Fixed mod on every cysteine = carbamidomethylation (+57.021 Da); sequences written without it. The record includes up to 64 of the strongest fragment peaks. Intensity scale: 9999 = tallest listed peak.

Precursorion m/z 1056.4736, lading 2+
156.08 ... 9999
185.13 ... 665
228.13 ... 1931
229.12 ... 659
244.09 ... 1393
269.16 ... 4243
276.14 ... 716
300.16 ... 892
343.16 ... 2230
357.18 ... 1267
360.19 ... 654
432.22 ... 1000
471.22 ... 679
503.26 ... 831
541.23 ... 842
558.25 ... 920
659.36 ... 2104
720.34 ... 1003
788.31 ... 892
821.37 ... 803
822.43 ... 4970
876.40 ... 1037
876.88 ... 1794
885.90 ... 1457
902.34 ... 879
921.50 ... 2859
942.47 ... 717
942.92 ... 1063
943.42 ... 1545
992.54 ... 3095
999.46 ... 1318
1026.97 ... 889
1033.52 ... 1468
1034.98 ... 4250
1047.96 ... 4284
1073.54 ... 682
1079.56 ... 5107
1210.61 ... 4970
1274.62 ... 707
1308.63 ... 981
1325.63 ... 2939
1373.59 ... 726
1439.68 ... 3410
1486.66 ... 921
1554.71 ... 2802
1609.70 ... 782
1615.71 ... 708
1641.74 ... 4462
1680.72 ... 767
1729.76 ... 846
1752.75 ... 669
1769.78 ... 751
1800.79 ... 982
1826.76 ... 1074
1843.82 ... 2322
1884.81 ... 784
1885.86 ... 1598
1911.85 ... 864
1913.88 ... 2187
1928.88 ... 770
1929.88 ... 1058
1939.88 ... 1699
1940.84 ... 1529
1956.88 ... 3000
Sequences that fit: {"(carb)-ALDQSDNDMSAVYRAYIH": 0.99}
Calculated monoisotopic mass: 2110.9378 Da | Share of listed intensity explained: 76% | Backbone bonds with an ion: 17 of 17 | Species: Homo sapiens | Precursor neutral mass: 2110.933 Da
Labelled peaks:
156.08,y1
228.13,b2
229.12,int LD
244.09,int DQ
269.16,y2
343.16,b3
357.18,int LDQ
432.22,y3
471.22,b4
503.26,y4
541.23,b5-17
558.25,b5
659.36,y5
720.34,y12^2+
821.37,y14^2+
822.43,y6
876.40,y15-18^2+
876.88,y15-17^2+
902.34,b8
921.50,y7
942.92,y16^2+
943.42,y16^2+ M+1
992.54,y8
999.46,y17^2+
1047.96,prec-17^2+
1079.56,y9
1210.61,y10
1325.63,y11
1439.68,y12
1554.71,y13
1609.70,b14
1641.74,y14
1680.72,b15
1752.75,y15-17
1769.78,y15
1826.76,b16-17
1884.81,y16
1928.88,a17
1929.88,a17 M+1
1939.88,b17-17
1956.88,b17

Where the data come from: This sample is of Homo sapiens origin. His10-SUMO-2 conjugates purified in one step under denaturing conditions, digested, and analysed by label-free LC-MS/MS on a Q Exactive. Conditions of this sample: strain: U2OS; treatment: untreated; time: 0 h; extract: His10-SUMO-2 conjugate purification (denaturing). Precursor fragmentation: HCD.